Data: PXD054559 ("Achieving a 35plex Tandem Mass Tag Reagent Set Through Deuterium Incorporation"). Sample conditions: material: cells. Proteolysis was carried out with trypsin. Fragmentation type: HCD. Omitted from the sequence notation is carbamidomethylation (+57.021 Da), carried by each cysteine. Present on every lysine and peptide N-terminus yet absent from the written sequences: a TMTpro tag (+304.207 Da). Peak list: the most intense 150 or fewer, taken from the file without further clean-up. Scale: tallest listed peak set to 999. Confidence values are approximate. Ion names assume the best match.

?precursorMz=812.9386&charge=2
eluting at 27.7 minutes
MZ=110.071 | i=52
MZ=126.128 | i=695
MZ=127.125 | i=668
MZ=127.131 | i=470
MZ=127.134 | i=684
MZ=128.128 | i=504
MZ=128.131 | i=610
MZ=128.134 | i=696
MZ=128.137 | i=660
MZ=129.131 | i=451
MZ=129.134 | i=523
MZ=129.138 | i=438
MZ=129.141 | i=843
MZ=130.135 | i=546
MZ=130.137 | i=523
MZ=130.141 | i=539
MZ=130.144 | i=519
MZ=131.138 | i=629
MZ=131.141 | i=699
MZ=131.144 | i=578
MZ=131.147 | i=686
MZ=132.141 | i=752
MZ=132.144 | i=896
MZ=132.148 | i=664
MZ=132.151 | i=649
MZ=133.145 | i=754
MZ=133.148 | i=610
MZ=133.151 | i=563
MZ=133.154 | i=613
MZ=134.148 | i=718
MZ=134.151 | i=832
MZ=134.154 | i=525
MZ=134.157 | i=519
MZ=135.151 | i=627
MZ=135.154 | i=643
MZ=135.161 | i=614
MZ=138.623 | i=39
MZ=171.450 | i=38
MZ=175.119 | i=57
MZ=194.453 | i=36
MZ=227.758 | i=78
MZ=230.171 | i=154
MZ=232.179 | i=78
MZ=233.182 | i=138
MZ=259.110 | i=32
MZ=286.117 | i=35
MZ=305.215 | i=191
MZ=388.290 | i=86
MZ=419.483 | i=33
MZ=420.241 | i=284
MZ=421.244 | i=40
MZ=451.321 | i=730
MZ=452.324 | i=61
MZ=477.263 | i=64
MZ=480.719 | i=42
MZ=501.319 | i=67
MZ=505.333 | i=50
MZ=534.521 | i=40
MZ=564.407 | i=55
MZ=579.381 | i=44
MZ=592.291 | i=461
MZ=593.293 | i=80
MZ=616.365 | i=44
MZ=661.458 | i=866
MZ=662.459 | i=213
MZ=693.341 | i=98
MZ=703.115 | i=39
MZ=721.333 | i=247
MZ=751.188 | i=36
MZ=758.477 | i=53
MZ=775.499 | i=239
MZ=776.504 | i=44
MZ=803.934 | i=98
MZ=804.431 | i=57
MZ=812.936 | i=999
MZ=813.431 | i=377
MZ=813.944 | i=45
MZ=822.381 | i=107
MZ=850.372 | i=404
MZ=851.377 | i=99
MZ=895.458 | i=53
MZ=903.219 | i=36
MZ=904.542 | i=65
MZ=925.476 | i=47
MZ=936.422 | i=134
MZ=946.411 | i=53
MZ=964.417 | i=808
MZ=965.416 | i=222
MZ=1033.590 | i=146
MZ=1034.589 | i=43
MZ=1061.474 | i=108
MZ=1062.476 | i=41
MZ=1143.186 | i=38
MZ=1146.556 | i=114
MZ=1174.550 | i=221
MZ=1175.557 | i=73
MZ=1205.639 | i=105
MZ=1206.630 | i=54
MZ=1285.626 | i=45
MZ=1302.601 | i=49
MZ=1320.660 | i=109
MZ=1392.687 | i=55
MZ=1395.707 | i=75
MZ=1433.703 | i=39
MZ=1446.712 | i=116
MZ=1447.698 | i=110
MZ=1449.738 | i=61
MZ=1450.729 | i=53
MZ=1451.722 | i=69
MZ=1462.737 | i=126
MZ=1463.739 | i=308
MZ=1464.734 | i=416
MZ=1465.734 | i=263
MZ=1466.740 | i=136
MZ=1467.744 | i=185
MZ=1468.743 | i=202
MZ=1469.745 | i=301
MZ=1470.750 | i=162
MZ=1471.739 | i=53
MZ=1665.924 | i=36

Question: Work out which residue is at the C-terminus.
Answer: Lysine, i.e. K.

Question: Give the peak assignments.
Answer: precursor^2+ 812.936, reporter 132.144, y3 661.458, reporter 129.141, reporter 134.151, b6 964.417, reporter 133.145, reporter 132.141, y1 451.321, reporter 134.148, reporter 131.141, reporter 128.134, reporter 126.128, reporter 131.147, reporter 127.134, reporter 127.125, reporter 132.148, reporter 128.137, reporter 132.151, reporter 135.154, reporter 131.138, reporter 135.151, reporter 135.161, reporter 133.154, reporter 128.131, reporter 133.148, reporter 131.144, reporter 133.151, reporter 130.135, reporter 130.141, reporter 134.154, reporter 129.134, reporter 130.137, reporter 130.144, reporter 134.157, reporter 128.128, reporter 127.131, b3 592.291, reporter 129.131, reporter 129.138, b5 850.372, precursor^2+ 13C 813.431, b1 420.241, b4 721.333, y4 775.499, b6 13C 965.416, b8 1174.550, y3 13C 662.459, tag ion 305.215, y6 1033.590, a6 936.422, a8 1146.556, b7 1061.474, a5 822.381, y8 1205.639, b5 13C 851.377, precursor-18^2+ 803.934, a4 693.341, b3 13C 593.293, b8 13C 1175.557, y5 904.542, b2 477.263, y1 13C 452.324, precursor-18^2+ 13C 804.431, y2 564.407, b6-18 946.411, y4-17 758.477, y4 13C 776.504, y6 13C 1034.589, b7 13C 1062.476, b1 13C 421.244

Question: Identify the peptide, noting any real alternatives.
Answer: N(+0.98)GDEENPLK (99%)

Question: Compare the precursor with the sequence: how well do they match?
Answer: Taking 812.9373 as the calculated m/z, the error equals +1.6 ppm.

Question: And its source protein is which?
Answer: RNA-binding protein 5 (RBM5, P52756), residues 605 to 613.

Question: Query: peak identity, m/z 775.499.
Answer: m/z 775.499 is assigned as y4, that is, the last 4 residues (NPLK), charge 1+.